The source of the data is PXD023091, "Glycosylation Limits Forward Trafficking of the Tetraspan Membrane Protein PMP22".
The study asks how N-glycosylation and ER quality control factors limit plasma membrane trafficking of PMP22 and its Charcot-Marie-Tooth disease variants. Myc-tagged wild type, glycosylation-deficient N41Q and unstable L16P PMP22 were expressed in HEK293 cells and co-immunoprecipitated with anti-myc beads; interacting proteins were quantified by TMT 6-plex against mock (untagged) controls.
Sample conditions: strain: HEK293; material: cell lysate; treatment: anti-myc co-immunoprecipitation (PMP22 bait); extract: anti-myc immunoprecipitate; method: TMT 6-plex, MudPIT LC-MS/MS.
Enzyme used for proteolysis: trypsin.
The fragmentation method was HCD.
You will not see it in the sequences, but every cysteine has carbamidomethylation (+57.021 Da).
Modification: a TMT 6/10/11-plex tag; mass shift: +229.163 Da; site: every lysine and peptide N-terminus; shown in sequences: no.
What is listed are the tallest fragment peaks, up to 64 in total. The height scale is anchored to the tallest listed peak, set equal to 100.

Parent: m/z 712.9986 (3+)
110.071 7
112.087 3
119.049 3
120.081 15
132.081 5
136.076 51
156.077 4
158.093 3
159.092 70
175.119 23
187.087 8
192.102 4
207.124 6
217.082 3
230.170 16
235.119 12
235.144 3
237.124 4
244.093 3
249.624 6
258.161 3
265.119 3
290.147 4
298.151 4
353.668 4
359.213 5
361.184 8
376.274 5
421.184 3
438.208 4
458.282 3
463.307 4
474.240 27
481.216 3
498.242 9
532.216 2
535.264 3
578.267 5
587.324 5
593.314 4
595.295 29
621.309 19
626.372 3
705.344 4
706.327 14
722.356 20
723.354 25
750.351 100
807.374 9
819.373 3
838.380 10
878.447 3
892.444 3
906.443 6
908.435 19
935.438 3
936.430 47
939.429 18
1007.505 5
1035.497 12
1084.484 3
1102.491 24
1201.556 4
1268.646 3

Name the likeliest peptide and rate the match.
EDFEWVYTDQPHADR (confidence 99%)

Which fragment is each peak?
750.351 b4, 159.092 imm W, 136.076 imm Y, 936.430 b5, 595.295 y5, 474.240 b2, 723.354 y6, 1102.491 y9, 175.119 y1, 722.356 a4, 621.309 b3, 908.435 a5, 939.429 y8, 230.170 cleaved tag, 120.081 imm F, 706.327 y6-NH3, 235.119 int PH, 1035.497 b6, 838.380 y7, 498.242 y4, 361.184 y3, 110.071 imm H, 207.124 int PH-CO, 249.624 y4++, 359.213 b1, 1007.505 a6, 578.267 y5-NH3, 705.344 y6-H2O, 298.151 y5++, 593.314 a3, 290.147 y2, 353.668 y6-NH3++, 1201.556 y10, 237.124 int YT-CO, 244.093 int DQ, 1084.484 y9-H2O, 265.119 int YT, 481.216 y4-NH3, 158.093 y1-NH3, 217.082 int TD, 112.087 imm R-NH3, 421.184 int PHAD

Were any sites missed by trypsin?
No.

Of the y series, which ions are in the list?
y1, y2, y3, y4, y5, y6, y7, y8, y9 and y10.

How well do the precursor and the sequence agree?
Using the theoretical m/z of 712.9990, one obtains an error of -0.5 ppm.

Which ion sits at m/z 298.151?
The annotation at m/z 298.151 is y5++, which stands for the last 5 residues (PHADR), charge 2+.